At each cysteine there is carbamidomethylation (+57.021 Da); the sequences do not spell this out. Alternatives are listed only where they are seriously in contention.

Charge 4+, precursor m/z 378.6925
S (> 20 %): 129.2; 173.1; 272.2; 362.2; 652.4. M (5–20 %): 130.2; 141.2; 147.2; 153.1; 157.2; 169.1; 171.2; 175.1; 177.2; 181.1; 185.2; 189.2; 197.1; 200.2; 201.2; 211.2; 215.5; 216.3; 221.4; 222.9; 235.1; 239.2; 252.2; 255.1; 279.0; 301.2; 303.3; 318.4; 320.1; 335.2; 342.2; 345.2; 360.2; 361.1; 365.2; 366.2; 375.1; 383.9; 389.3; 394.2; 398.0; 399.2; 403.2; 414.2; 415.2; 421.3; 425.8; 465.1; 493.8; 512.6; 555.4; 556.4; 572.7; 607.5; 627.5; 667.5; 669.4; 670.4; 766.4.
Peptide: SLLNHT[+79.9663]PPSGRPR (confidence 0.98)
Mods: phosphorylation on T6
Chemical formula: C61H103N22O21P
Calculated monoisotopic mass: 1510.7406 Da
Cleavages seen: 5 of 12
Protein: Serine/threonine-protein kinase tousled-like 1 (TLK1, Q9UKI8)
Neutral mass: 1510.741 Da
Residues whose order the peaks leave open: S1-L2, L3-T6, P8-R11
Marked peaks:
y1-H2O	157.2
a2	173.1
y1	175.1
b2	201.2
y2	272.2
y6(2+)	335.2
y7(2+)	383.9
b10-H3PO4(2+) or y9-H3PO4(2+)	493.8
y5-NH3	555.4
y11-H3PO4(2+)	607.5
y6 or b12(2+)	669.4
y7	766.4

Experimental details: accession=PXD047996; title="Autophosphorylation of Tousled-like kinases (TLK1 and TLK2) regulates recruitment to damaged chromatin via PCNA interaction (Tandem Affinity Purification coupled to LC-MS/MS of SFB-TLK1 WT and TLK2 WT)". Taxonomy: Homo sapiens. The study asks how Tousled-like kinases TLK1 and TLK2 are recruited to damaged chromatin. This dataset holds tandem affinity purification mass spectrometry of tagged wild-type TLK1 and TLK2 expressed in HEK293T cells to identify their interaction partners. Conditions of this sample: strain: HEK293T; material: cell lysate, soluble fraction; genotype: overexpression of SFB-tagged TLK1 wild type; treatment: bait SFB-TLK1; time: 24 hours after transfection; medium: DMEM with 10% fetal bovine serum; extract: tandem affinity purification (streptavidin, S-protein). Recorded on Orbitrap Fusion. Fragments were measured at unit resolution, so match them within 0.5 m/z.